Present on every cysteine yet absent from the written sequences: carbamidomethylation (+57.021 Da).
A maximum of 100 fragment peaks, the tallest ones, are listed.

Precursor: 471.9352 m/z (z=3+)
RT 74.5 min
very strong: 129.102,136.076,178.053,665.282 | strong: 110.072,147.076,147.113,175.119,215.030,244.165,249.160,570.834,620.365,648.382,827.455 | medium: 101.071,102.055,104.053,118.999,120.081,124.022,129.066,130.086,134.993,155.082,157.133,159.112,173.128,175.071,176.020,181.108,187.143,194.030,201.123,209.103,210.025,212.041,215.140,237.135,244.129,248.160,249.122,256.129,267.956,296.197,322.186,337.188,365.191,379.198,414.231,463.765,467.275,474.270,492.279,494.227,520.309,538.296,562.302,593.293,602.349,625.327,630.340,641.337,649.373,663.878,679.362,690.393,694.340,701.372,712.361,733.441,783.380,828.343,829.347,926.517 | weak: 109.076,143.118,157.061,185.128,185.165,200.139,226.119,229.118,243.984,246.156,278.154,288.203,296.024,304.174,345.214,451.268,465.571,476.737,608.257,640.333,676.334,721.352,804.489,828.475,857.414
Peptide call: SSVTLVHKGNIMK
Estimated probability: 99%
Formula: C61H108N18O18S; Intensity explained: 31%; Cleavages seen: 10 of 12; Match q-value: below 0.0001; Protein: Isocitrate dehydrogenase [NADP] (icd, Q02NB5); Species: Pseudomonas aeruginosa; Stretches of unproven order: G9-I11
Assigned peaks: 129.102 = y1-18 | 570.834 = y10(2+) | 147.076 = a2 | 147.113 = y1 | 110.072 = imm(H) | 620.365 = y11(2+) | 827.455 = y7 | 175.071 = b2 | 130.086 = y1-17 | 414.231 = y7(2+) | 562.302 = y5 | 663.878 = y12(2+) | 690.393 = y6 | 520.309 = y9(2+) | 926.517 = y8 | 104.053 = imm(M) | 463.765 = y8(2+) | 337.188 = y6-17(2+) | 256.129 = b3-18 | 278.154 = y2 | 451.268 = int. TLVH | 157.061 = b2-18

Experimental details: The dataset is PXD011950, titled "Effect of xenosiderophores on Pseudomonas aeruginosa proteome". The specimen is from Pseudomonas aeruginosa PAO1. Sample details: strain: PAO1; material: cell lysate; medium: iron-starvation medium. Digestion enzyme: trypsin. Instrument | Q Exactive.